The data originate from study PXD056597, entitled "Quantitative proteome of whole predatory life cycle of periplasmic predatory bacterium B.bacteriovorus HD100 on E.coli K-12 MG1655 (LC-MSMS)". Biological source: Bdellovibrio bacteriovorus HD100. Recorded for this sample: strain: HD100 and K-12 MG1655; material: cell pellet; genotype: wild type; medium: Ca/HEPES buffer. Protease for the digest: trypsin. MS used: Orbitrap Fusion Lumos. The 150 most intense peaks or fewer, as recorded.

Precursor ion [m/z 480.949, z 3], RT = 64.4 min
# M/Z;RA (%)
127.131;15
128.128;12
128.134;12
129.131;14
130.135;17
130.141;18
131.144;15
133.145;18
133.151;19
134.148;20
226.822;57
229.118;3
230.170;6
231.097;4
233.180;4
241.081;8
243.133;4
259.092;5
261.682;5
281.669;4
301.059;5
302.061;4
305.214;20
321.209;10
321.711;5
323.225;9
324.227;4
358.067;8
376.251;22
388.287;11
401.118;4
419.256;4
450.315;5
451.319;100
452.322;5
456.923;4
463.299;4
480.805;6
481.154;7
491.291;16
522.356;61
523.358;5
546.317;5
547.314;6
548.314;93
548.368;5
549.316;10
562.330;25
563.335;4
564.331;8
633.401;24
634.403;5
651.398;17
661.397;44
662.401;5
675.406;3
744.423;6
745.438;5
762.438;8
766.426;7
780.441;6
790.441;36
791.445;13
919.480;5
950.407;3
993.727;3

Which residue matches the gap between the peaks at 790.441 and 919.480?
The match is glutamate (E): gap 129.039, residue mass 129.043.

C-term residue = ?
K, that is, lysine.

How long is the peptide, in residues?
The peptide has 7 residues.

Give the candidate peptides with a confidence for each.
1) [TMTpro]-WGIEEAK[TMTpro] [fairly high, 85%]
2) something else [very low, 15%]

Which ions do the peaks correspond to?
* 127.131 = reporter
* 128.128 = reporter
* 128.134 = reporter
* 129.131 = reporter
* 130.135 = reporter
* 130.141 = reporter
* 131.144 = reporter
* 133.145 = reporter
* 133.151 = reporter
* 134.148 = reporter
* 231.097 = EE-CO internal
* 241.081 = EE-H2O internal
* 243.133 = IE internal
* 259.092 = EE internal
* 261.682 = y2++
* 305.214 = whole tag
* 451.319 = y1
* 452.322 = y1 isotope
* 463.299 = a1
* 491.291 = b1
* 522.356 = y2
* 523.358 = y2 isotope
* 548.314 = b2
* 549.316 = b2 isotope
* 633.401 = a3
* 634.403 = a3 isotope
* 651.398 = y3
* 661.397 = b3
* 662.401 = b3 isotope
* 780.441 = y4
* 790.441 = b4
* 791.445 = b4 isotope
* 919.480 = b5